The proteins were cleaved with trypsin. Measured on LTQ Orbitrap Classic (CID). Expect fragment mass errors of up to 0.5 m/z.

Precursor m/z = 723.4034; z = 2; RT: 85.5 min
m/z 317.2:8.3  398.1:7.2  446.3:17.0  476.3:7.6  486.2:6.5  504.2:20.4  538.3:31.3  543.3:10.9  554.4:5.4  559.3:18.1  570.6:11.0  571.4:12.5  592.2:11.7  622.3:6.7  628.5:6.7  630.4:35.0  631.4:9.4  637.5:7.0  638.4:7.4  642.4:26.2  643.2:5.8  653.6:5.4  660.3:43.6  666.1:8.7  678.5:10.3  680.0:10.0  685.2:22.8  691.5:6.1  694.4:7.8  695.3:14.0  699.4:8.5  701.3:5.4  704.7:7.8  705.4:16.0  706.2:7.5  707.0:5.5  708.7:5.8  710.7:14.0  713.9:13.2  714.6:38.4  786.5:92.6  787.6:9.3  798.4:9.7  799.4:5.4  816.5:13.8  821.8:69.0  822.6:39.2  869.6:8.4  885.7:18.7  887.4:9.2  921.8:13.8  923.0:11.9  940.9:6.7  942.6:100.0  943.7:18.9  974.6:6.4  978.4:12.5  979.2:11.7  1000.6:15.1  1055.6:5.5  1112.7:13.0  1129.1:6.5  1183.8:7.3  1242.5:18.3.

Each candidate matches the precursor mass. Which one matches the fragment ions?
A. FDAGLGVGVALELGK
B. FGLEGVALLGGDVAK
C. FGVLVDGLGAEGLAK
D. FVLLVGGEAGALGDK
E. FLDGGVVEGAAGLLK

Option A: FDAGLGVGVALELGK.

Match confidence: 0.99
Ions assigned: 317.2 = y3 | 446.3 = y4 | 476.3 = a5 | 486.2 = b5-18 | 504.2 = b5 | 543.3 = b6-18 | 559.3 = y5 | 630.4 = y6 | 631.4 = y6 iso1 | 642.4 = b7-18 | 660.3 = b7 | 699.4 = b8-18 | 714.6 = parent-18(2+) | 786.5 = y8 | 787.6 = y8 iso1 | 798.4 = b9-18 | 799.4 = b9-18 iso1 | 816.5 = b9 | 869.6 = b10-18 | 885.7 = y9 | 887.4 = b10 | 942.6 = y10 | 943.7 = y10 iso1 | 1000.6 = b11 | 1055.6 = y11 | 1112.7 = y12 | 1183.8 = y13 | 1242.5 = b13